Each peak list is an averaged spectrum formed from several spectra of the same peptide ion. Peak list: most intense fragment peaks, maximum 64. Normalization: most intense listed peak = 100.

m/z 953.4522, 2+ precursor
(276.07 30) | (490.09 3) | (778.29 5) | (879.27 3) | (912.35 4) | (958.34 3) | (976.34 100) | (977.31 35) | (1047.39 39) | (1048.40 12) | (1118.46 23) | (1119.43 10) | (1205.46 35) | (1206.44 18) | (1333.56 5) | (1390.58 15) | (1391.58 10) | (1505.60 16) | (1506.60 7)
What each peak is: y2 +TR (276.07); y7 (778.29); y8 +T (879.27); y9 +P (976.34); y10 +A (1047.39); y11 +A (1118.46); y12 +S (1205.46); y13 +Q (1333.56); y14 +G (1390.58); y15 +D (1505.60); y9-H2O (958.34); b10-H2O (912.35); y9 iso1 (977.31); y10 iso1 (1048.40); y11 iso1 (1119.43); y12 iso1 (1206.44); y14 iso1 (1391.58); y15 iso1 (1506.60)
Candidates, best first:
1) ISTVDGQSAAPTANMADTR (0.99)
Modifications: none
Elemental formula: C76H128N24O31S
Calculated monoisotopic mass: 1904.8898 Da
Share of listed intensity explained: 99%
Order not fixed by the main ion series: I1-V4, A13-D17, T18-R19

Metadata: Origin (species): Zea mays. The technique used to fragment the peptides was HCD. Fragment masses are of low resolution, good to about 0.5 m/z.